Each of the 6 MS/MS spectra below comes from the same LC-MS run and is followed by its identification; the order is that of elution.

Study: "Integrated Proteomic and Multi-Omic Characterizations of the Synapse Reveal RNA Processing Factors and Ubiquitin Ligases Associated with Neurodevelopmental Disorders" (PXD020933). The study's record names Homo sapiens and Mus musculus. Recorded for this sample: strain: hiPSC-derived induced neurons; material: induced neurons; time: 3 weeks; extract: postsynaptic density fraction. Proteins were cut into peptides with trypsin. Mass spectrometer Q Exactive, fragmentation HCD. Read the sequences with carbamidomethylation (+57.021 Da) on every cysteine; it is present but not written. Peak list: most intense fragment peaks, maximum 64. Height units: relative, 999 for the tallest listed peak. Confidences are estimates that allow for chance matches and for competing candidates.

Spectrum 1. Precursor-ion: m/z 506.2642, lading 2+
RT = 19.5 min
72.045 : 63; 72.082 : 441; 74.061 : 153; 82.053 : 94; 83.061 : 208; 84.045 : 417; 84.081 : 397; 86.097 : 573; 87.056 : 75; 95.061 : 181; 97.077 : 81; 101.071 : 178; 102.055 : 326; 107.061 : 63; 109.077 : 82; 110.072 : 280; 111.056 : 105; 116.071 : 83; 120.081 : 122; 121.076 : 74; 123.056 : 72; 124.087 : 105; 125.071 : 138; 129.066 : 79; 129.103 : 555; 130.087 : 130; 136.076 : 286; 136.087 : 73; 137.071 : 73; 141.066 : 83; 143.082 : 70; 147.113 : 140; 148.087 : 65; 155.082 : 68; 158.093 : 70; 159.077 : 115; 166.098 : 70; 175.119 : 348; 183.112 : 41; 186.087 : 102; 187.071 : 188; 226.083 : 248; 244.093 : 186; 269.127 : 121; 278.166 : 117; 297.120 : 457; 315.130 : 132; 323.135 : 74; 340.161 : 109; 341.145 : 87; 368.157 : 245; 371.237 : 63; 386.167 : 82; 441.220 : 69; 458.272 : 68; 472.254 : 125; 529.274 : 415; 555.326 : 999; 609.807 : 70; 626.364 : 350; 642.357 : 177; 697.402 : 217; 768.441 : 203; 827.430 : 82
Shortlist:
* ENAAAPSPVR (prob. 99%)
Calculated monoisotopic mass: 1010.5145 Da
Fragment annotation: imm(V) (72.08), imm(E-H2O) (84.05), imm(N) (87.06), a1 (102.06), y1-NH3 (158.09), y1 (175.12), b2-H2O (226.08), b2 (244.09), y5²⁺ (278.17), b3-H2O (297.12), b3 (315.13), b4-H2O (368.16), y3 (371.24), b4 (386.17), y4 (458.27), y5 (555.33), y6 (626.36), y7 (697.40), y8 (768.44)

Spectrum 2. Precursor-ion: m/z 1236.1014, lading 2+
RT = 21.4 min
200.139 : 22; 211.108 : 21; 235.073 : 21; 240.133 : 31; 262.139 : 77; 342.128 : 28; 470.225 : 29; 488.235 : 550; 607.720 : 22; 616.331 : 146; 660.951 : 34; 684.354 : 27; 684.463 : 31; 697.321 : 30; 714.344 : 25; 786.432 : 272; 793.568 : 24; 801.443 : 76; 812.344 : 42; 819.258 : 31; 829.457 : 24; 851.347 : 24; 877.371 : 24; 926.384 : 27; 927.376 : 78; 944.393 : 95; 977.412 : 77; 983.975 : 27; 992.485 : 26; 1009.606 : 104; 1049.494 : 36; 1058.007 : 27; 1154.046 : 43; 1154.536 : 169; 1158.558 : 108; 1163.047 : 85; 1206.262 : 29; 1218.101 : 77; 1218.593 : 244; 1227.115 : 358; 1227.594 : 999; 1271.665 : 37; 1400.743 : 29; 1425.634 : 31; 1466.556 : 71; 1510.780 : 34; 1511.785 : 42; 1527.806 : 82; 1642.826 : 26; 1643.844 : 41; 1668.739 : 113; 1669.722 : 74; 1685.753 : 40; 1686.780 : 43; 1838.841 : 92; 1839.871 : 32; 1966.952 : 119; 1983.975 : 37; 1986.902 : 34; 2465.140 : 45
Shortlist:
* QVEKNDDDQKIEQDGIKPEDK (prob. 99%)
Calculated monoisotopic mass: 2470.1823 Da
Fragment annotation: a2 (200.14), b2-NH3 (211.11), y2 (262.14), int. PED (342.13), y4-H2O (470.23), y4 (488.24), y5 (616.33), b6-NH3 (697.32), b6 (714.34), y7 (786.43), b7-NH3 (812.34), b8-H2O (926.38), b8-NH3 (927.38), b8 (944.39), b17-NH3²⁺ (983.98), b17²⁺ (992.49), y18-NH3²⁺ (1049.49), y18²⁺ (1058.01), b20-H2O²⁺ (1154.05), b20-NH3²⁺ (1154.54), y10 (1158.56), b20²⁺ (1163.05), precursor-H2O²⁺ (1227.12), precursor-NH3²⁺ (1227.59), y11 (1271.67), b12-NH3 (1425.63), y13-NH3 (1510.78), y13-NH3 13C (1511.79), y13 (1527.81), y14 (1642.83), b14-NH3 (1668.74), b14 (1685.75), b16-NH3 (1838.84), b17-NH3 (1966.95), b17 (1983.98), y17 (1986.90)

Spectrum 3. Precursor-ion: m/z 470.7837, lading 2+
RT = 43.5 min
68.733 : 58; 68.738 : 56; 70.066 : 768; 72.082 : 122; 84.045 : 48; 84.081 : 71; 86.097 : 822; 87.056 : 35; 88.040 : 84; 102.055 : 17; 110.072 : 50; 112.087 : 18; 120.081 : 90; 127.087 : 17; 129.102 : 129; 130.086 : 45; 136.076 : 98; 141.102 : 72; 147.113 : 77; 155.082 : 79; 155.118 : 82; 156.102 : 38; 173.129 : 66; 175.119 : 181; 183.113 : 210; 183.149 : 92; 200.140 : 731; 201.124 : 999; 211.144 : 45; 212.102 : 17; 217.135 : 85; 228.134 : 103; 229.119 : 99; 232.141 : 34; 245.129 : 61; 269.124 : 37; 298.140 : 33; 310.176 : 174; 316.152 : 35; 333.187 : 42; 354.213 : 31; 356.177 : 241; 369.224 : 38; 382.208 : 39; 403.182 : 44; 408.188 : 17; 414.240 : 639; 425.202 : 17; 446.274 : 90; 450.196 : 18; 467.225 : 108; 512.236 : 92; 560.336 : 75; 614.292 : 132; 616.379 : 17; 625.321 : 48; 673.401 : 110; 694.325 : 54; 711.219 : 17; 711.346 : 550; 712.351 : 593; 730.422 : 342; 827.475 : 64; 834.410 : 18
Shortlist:
* LPGGGILTGR (prob. 99%)
Calculated monoisotopic mass: 939.5502 Da
Fragment annotation: imm(P) (70.07), imm(L/I) (86.10), imm(R-NH3) (112.09), y1 (175.12), a2 (183.15), b2 (211.14), int. PGG (212.10), int. GGI (228.13), y2 (232.14), int. PGGG (269.12), y3 (333.19), a5 (354.21), b5 (382.21), y9²⁺ (414.24), y4 (446.27), y6 (616.38), y7 (673.40), y8 (730.42), y9 (827.48)

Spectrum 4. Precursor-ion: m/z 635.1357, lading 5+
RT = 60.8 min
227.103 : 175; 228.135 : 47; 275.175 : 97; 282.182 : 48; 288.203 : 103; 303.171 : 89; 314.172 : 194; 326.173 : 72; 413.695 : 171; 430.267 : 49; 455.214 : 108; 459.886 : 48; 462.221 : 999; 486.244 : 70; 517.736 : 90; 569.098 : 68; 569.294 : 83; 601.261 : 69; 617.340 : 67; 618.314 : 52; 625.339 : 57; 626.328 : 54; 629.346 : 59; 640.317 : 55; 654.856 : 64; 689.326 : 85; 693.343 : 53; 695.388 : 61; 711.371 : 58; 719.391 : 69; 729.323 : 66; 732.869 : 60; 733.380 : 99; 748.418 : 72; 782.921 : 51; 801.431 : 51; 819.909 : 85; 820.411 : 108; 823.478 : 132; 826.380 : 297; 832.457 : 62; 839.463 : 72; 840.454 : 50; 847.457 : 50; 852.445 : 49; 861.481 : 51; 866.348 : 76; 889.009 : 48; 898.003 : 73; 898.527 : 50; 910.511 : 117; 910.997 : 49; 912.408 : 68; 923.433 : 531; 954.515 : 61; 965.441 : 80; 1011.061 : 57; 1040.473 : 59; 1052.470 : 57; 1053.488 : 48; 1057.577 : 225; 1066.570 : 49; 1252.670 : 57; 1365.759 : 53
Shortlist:
* ISVPVHSFASLNIKTTVPEVEPPQDSHSR (prob. 90%)
Calculated monoisotopic mass: 3170.6360 Da
Fragment annotation: int. PE (227.10), int. LN (228.14), b3-H2O (282.18), int. VPE (326.17), y7²⁺ (413.70), int. KTTV (430.27), int. PEVE (455.21), y12³⁺ (459.89), y8²⁺ (462.22), y4 (486.24), y9-H2O²⁺ (517.74), y5 (601.26), b12-NH3²⁺ (618.31), y12²⁺ (689.33), y6 (729.32), y7 (826.38), b16-H2O²⁺ (839.46), b17-H2O²⁺ (889.01), b17²⁺ (898.00), y8 (923.43), b19²⁺ (1011.06), y9 (1052.47), b12 (1252.67), b13 (1365.76)

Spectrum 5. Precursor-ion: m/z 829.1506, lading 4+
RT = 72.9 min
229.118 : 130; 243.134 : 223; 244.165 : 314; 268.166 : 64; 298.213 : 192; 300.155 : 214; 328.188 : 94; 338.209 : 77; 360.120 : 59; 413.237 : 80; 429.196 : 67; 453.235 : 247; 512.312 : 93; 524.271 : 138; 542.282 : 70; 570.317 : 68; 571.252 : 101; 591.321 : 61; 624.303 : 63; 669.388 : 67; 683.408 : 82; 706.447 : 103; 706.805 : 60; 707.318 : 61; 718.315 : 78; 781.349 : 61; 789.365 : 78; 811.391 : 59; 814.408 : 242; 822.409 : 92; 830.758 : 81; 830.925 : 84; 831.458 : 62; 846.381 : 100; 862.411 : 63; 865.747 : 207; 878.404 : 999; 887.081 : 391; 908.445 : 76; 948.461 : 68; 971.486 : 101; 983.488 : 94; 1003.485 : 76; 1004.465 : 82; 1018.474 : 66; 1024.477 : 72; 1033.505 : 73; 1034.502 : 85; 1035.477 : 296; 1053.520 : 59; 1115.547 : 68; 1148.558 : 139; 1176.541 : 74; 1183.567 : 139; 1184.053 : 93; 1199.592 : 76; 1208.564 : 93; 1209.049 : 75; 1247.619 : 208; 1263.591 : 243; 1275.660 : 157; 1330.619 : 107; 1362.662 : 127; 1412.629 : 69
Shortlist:
* ELLDALPM(ox)DAYTHGCILHPELTTDSM(ox)IPK (prob. 90%)
Calculated monoisotopic mass: 3312.5716 Da
Fragment annotation: b2 (243.13), y2 (244.17), int. LDA (300.16), b3-H2O (338.21), int. PM(ox)D (360.12), int. LLDA (413.24), b4-H2O (453.24), b5-H2O (524.27), b5 (542.28), y5 (591.32), y11²⁺ (624.30), y23³⁺ (887.08), y8 (908.45), y25³⁺ (948.46), y27³⁺ (1024.48), y18²⁺ (1033.51), y11 (1247.62)

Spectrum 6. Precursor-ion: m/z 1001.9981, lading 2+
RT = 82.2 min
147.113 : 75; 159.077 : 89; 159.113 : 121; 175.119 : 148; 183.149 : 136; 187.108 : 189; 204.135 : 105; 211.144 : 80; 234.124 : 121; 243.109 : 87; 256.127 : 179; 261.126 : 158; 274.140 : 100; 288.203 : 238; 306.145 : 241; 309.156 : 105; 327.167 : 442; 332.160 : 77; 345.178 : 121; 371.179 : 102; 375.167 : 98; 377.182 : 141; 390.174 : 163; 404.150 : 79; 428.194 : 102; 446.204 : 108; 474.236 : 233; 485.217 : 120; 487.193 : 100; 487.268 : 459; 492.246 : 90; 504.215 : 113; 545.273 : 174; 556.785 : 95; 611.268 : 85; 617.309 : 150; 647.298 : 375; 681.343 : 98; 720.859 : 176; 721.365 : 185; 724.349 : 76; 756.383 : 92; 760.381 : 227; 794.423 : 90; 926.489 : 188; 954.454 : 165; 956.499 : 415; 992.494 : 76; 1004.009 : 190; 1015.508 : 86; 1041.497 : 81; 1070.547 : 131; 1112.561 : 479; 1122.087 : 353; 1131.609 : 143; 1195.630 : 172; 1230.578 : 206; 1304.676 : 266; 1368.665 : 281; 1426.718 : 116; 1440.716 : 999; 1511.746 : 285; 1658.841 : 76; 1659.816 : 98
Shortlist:
* SVSAFAPICNPVLCPWGK (prob. 99%)
Calculated monoisotopic mass: 2001.9805 Da
Fragment annotation: y1 (147.11), int. SA (159.08), a2 (159.11), int. PI-CO (183.15), b2 (187.11), y2 (204.14), int. PI (211.14), b3-H2O (256.13), b3 (274.14), int. SAF (306.15), b4-H2O (327.17), b4 (345.18), int. SAFA (377.18), b5-H2O (474.24), int. PICN (485.22), y4 (487.27), b5 (492.25), b6-H2O (545.27), y5 (647.30), int. PICNPV (681.34), y12²⁺ (720.86), y12²⁺ 13C (721.37), y13²⁺ (756.38), y6 (760.38), y8 (956.50), y9 (1070.55), y10 (1230.58), y12 (1440.72), y13 (1511.75)
Further peaks fit a co-eluting peptide: NFQNIFPPSATLHLSNIPPSVAEEDLR (3+), giving y1 (175.12), y2 (288.20), b5 (617.31), y9 (1015.51), y10 (1112.56), y13 (1426.72)